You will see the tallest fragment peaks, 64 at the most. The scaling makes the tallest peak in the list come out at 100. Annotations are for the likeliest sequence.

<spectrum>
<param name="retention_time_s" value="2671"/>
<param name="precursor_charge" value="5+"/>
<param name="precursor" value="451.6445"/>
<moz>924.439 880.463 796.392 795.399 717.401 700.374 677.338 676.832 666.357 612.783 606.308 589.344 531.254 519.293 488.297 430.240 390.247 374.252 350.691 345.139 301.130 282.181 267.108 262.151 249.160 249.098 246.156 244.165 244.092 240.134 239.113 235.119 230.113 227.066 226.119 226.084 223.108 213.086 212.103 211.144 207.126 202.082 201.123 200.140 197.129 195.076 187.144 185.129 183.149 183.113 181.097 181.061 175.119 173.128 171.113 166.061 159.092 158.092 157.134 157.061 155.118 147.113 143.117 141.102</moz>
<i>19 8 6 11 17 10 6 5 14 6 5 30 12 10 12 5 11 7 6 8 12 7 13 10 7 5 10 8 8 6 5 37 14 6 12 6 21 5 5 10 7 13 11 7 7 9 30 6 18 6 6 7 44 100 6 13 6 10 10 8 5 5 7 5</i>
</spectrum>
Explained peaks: 158.09 = y1-17, 173.13 = a2, 175.12 = y1, 183.11 = b2-18, 201.12 = b2, 246.16 = y2, 282.18 = internal PLA, 350.69 = y6-17^2+, 374.25 = y3, 488.30 = y4, 589.34 = y5, 700.37 = y6-17, 717.40 = y6, 880.46 = y7
Putative peptide: SLPHENKPLALSSYQTNKAR (prob. 0.90)
PTMs: none | Molecular formula: C98H160N30O31 | Theoretical neutral mass: 2253.1866 Da | Precursor error: -0.2 ppm | Backbone bonds with an ion: 8 of 19 | Observed mass: 2253.186 Da
Looks chimeric with: TQDQISNIKYHEEFEKSR [z=5] - 230.11 = b2, 262.15 = y2, 345.14 = b3, 390.25 = y3, 666.36 = y5, 795.40 = y6, 924.44 = y7

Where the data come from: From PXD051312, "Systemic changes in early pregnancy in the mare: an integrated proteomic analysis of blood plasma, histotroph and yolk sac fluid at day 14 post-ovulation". The sample under study is from Equus caballus. The proteins had been digested by trypsin. Fragment ions were generated by HCD.